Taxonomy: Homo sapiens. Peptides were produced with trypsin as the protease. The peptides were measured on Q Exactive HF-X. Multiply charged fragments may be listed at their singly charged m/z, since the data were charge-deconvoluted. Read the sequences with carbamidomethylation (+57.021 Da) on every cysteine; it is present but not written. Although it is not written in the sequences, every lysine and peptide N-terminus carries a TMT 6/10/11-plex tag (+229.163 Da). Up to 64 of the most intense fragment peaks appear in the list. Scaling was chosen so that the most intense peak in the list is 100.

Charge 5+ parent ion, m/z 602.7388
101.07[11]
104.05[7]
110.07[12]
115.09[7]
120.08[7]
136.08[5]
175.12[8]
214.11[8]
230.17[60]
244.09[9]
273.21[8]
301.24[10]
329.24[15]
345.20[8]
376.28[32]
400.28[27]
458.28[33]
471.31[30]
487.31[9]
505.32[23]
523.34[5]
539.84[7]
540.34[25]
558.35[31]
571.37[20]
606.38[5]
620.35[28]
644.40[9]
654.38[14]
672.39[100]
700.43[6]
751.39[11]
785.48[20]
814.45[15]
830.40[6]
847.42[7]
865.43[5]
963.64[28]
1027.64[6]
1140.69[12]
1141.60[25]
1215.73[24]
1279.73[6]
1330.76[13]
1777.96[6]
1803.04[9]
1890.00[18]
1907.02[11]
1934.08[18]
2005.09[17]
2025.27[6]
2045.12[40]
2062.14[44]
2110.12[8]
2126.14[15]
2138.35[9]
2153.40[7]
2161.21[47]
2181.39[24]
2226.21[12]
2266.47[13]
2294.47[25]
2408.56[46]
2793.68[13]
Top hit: VAASNIVQMKDDHDKM(+15.99)FK
Reliability: 0.99
Modifications: oxidation on M16
Precursor mass error: -0.7 ppm
Explained intensity: 55%
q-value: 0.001
Neutral mass: 3008.658 Da
What each peak is: 376.28 = y1; 523.34 = y2; 1027.64 = y4; 1279.73 = y6; 2126.14 = y11; 329.24 = b1; 400.28 = b2; 471.31 = b3; 558.35 = b4; 672.39 = b5; 785.48 = b6; 606.38 = y3-CH4SO; 963.64 = y4-CH4SO; 1215.73 = y6-CH4SO; 1330.76 = y7-CH4SO; 1803.04 = y9-CH4SO; 1934.08 = y10-CH4SO; 2062.14 = y11-CH4SO; 2161.21 = y12-CH4SO; 540.34 = b4-H2O; 654.38 = b5-H2O; 301.24 = a1; 644.40 = a5; 101.07 = Imm-Q; 104.05 = Imm-M; 110.07 = Imm-H; 120.08 = Imm-F; 230.17 = tag ion